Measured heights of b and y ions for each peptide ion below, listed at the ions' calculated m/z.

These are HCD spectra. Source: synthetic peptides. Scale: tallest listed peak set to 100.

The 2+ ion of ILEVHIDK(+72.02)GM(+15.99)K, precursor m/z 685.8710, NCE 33
147.1128   21% "y1"
227.1754   100% "b2"
294.1482   7% "y2"
351.1697   13% "y3"
356.2180   85% "b3"
455.2864   6% "b4"
458.7315   52% "y7^2"
508.2657   28% "y8^2"
510.7899   2% "b8^2"
539.3006   3% "b9^2"
551.2858   34% "y4"
572.7870   19% "y9^2"
592.3453   33% "b5"
629.3290   33% "y10^2"
666.3127   41% "y5"
705.4294   13% "b6"
779.3968   52% "y6"
820.4564   16% "b7"
916.4557   84% "y7"
1015.5241   30% "y8"
1020.5724   8% "b8"
1077.5939   17% "b9"
1144.5667   37% "y9"
1224.6293   5% "b10"
1257.6508   5% "y10"

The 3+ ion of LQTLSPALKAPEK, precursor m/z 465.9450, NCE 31
147.1128   27% "y1"
242.1499   35% "b2"
276.1554   4% "y2"
343.1976   6% "b3"
373.2082   24% "y3"
378.7343   4% "y7^2"
427.2607   100% "y8^2"
444.2453   30% "y4"
470.7767   74% "y9^2"
527.3188   12% "y10^2"
572.3402   20% "y5"
577.8426   29% "y11^2"
641.8719   3% "y12^2"
685.4243   19% "y6"
756.4614   16% "y7"
853.5142   69% "y8"
940.5462   44% "y9"
1053.6302   6% "y10"

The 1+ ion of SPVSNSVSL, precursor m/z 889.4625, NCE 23
185.0921   1% "b2"
284.1605   8% "b3"
371.1925   9% "b4"
485.2354   22% "b5"
519.2773   5% "y5"
572.2675   40% "b6"
606.3093   25% "y6"
671.3359   100% "b7"
705.3777   4% "y7"
758.3679   40% "b8"
802.4305   3% "y8"

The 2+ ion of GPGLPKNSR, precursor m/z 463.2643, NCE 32
155.0815   10% "b2"
212.1030   35% "b3"
301.1745   9% "y5^2"
325.1870   4% "b4"
376.1939   4% "y3"
386.2272   3% "y7^2"
434.7536   5% "y8^2"
504.2889   4% "y4"
601.3416   100% "y5"
714.4257   6% "y6"
771.4471   15% "y7"

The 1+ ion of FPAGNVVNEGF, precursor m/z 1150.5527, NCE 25
166.0863   2% "y1"
245.1284   4% "b2"
316.1656   4% "b3"
352.1503   3% "y3"
373.1870   4% "b4"
466.1932   10% "y4"
487.2299   26% "b5"
565.2617   10% "y5"
586.2984   100% "b6"
664.3301   3% "y6"
685.3668   99% "b7"
778.3730   3% "y7"
799.4097   42% "b8"
835.3945   14% "y8"
906.4316   8% "y9"
928.4523   89% "b9"
985.4738   31% "b10"
1003.4843   32% "y10"

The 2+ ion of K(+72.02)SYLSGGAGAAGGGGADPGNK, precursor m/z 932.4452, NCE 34
147.1128   3% "y1"
261.1557   3% "y2"
288.1554   16% "b2"
318.1772   3% "y3"
415.2299   100% "y4"
451.2187   45% "b3"
530.2569   6% "y5"
564.3028   4% "b4"
601.2940   2% "y6"
651.3348   2% "b5"
658.3155   4% "y7"
715.3369   4% "y8"
772.3584   4% "y9"
829.3799   14% "y10"
900.4170   9% "y11"
971.4541   4% "y12"
1028.4756   9% "y13"
1099.5127   2% "y14"
1156.5342   5% "y15"
1213.5557   10% "y16"
1300.5876   10% "y17"
1413.6718   4% "y18"

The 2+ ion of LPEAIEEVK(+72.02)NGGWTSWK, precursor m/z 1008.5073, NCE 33
147.1128   3% "y1"
211.1441   3% "b2"
340.1867   3% "b3"
411.2238   4% "b4"
521.2719   1% "y4"
541.2924   1% "b9^2"
764.3726   2% "y6"
803.3990   100% "y13^2"
821.3940   1% "y7"
935.4370   1% "y8"
935.4545   1% "b16^2"
1135.5531   2% "y9"
1363.6641   1% "y11"

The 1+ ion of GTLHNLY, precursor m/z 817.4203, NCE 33
409.2194   75% "b4"
523.2623   100% "b5"
546.2671   48% "y4"
636.3464   59% "b6"
659.3511   6% "y5"

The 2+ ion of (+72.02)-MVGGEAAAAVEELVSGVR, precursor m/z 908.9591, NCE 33
175.1190   88% "y1"
204.0689   18% "b1"
303.1373   44% "b2"
331.2088   20% "y3"
360.1588   50% "b3"
417.1802   50% "b4"
418.2408   40% "y4"
517.3093   20% "y5"
546.2228   74% "b5"
617.2599   69% "b6"
630.3933   17% "y6"
688.2971   38% "b7"
759.3342   32% "b8"
759.4359   30% "y7"
830.3713   12% "b9"
888.4785   55% "y8"
929.4397   10% "b10"
987.5469   52% "y9"
1058.5841   100% "y10"
1129.6212   96% "y11"
1200.6583   65% "y12"
1271.6954   63% "y13"
1457.7594   12% "y15"
1514.7809   20% "y16"

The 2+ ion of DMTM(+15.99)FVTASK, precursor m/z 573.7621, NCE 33
147.1128   30% "y1"
234.1448   71% "y2"
247.0747   36% "b2"
305.1819   31% "y3"
348.1224   13% "b3"
400.2046   5% "y7^2"
406.2296   71% "y4"
450.7284   14% "y8^2"
495.1578   4% "b4"
505.2980   37% "y5"
516.2487   5% "y9^2"
642.2262   2% "b5"
652.3665   100% "y6"
799.4019   43% "y7"
900.4495   53% "y8"

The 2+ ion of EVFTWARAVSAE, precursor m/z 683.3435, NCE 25
148.0604   96% "y1"
219.0975   66% "y2"
229.1183   89% "b2"
306.1296   78% "y3"
376.1867   28% "b3"
405.1980   8% "y4"
445.2299   9% "y8^2"
477.2344   18% "b4"
481.2481   13% "b8^2"
495.7538   11% "y9^2"
530.7823   6% "b9^2"
569.2880   20% "y10^2"
574.2984   14% "b10^2"
609.8170   9% "b11^2"
632.3362   33% "y6"
663.3137   7% "b5"
703.3734   100% "y7"
889.4526   97% "y8"
890.4519   31% "b7"
961.4890   20% "b8"
990.5003   88% "y9"
1060.5575   95% "b9"
1137.5687   77% "y10"
1147.5895   28% "b10"
1218.6266   17% "b11"

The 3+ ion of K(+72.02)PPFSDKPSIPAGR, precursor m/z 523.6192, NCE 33
175.1190   12% "y1"
200.6188   12% "y4^2"
232.1404   2% "y2"
257.1608   1% "y5^2"
298.1761   20% "b2"
303.1775   7% "y3"
315.1683   1% "b5^2"
349.2032   17% "y7^2"
395.2289   7% "b3"
400.2303   96% "y4"
413.2507   6% "y8^2"
436.7292   2% "b7^2"
470.7642   1% "y9^2"
485.2556   4% "b8^2"
513.3143   9% "y5"
514.2802   9% "y10^2"
528.7717   1% "b9^2"
542.2973   5% "b4"
587.8144   13% "y11^2"
600.3464   22% "y6"
629.3293   3% "b5"
636.3408   78% "y12^2"
684.8671   52% "y13^2"
697.3992   100% "y7"
744.3563   7% "b6"
825.4941   13% "y8"
872.4512   10% "b7"
940.5211   5% "y9"
969.5040   4% "b8"
1027.5531   12% "y10"
1056.5360   1% "b9"
1169.6201   1% "b10"
1174.6215   5% "y11"
1271.6743   1% "y12"

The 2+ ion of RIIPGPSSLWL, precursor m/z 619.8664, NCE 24
132.1019   13% "y1"
270.1924   8% "b2"
318.1812   53% "y2"
383.2765   26% "b3"
404.7374   9% "b8^2"
431.2653   2% "y3"
461.2794   12% "b9^2"
537.3508   4% "b5"
554.3191   59% "b10^2"
702.3821   3% "y6"
721.4355   3% "b7"
808.4676   11% "b8"
856.4564   19% "y8"
921.5516   100% "b9"
969.5404   4% "y9"
1107.6310   8% "b10"